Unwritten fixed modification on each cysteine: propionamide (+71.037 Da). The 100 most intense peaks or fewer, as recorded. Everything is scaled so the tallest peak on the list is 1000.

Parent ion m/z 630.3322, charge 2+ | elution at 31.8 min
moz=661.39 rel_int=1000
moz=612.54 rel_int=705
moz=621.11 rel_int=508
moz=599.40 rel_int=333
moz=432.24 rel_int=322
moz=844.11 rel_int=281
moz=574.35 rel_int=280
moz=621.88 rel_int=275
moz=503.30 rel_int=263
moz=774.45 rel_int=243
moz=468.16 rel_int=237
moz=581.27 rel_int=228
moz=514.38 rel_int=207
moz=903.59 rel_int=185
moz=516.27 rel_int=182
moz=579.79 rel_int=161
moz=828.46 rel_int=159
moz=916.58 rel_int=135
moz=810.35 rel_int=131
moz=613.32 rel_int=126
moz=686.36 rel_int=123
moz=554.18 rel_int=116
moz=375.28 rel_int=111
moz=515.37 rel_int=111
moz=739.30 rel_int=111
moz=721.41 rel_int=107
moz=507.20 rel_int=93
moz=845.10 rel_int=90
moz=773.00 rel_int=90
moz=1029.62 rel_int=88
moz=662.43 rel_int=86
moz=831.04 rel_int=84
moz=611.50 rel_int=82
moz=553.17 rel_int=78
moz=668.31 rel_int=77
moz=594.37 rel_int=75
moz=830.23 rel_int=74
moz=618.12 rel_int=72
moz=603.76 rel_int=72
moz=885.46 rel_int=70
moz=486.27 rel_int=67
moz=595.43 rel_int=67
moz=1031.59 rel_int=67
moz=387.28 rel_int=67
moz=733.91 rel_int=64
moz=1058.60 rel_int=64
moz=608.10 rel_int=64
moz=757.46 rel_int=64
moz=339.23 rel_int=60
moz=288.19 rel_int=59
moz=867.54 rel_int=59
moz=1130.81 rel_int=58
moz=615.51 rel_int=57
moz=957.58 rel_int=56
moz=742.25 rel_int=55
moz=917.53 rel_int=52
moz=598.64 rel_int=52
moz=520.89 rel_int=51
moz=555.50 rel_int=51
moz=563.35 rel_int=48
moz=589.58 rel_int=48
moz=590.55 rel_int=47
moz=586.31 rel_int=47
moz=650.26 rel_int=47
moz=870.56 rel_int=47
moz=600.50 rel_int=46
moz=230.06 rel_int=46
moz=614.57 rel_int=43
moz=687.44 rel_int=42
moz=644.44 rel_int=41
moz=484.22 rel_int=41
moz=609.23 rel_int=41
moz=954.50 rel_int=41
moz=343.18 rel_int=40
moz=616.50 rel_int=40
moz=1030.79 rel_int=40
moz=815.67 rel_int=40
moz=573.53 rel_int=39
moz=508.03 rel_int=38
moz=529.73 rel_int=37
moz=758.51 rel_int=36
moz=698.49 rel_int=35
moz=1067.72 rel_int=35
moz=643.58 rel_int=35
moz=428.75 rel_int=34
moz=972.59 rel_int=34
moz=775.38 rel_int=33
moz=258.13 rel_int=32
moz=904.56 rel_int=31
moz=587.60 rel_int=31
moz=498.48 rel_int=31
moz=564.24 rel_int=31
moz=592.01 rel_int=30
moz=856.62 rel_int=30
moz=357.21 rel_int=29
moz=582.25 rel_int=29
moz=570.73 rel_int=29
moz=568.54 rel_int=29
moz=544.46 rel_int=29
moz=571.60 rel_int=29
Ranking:
1. EVQEISAAGSLR, 0.99
Formula: C52H90N16O20
Mass error: -1.5 ppm
Share of listed intensity explained: 48%
Bond coverage: 9 of 11
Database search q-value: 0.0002
Order not shown by the fragments: E1-V2, L11-R12
Labelled peaks: 288.19: y2; 339.23: b3-H2O; 375.28: y3; 432.24: y4; 468.16: b4-H2O; 503.30: y5; 516.27: y10^2; 574.35: y6; 581.27: b5-H2O; 599.40: b5; 600.50: b5 iso1; 621.11: prec-H2O^2; 661.39: y7; 662.43: y7 iso1; 668.31: b6-H2O; 686.36: b6; 687.44: b6 iso1; 739.30: b7-H2O; 774.45: y8; 775.38: y8 iso1; 810.35: b8-H2O; 828.46: b8; 867.54: b9-H2O; 903.59: y9; 904.56: y9 iso1; 954.50: b10-H2O; 972.59: b10; 1031.59: y10

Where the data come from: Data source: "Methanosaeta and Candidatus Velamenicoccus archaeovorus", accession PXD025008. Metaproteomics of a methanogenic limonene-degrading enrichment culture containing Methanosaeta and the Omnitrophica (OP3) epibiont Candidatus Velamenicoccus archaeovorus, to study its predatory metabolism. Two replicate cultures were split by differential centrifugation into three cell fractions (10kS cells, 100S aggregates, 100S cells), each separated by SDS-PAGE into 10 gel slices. Sample details: run type: fraction series; organism: Methanosaeta and Candidatus Velamenicoccus archaeovorus (enrichment culture); material: cells; medium: methanogenic medium with limonene as carbon source; extract: 10 000 S pellet (10kS cells); fraction: gel slice 02. Protease for the digest: trypsin. The instrument was LTQ Orbitrap Velos, and the fragmentation method was CID. Expect fragment mass errors of up to 0.5 m/z.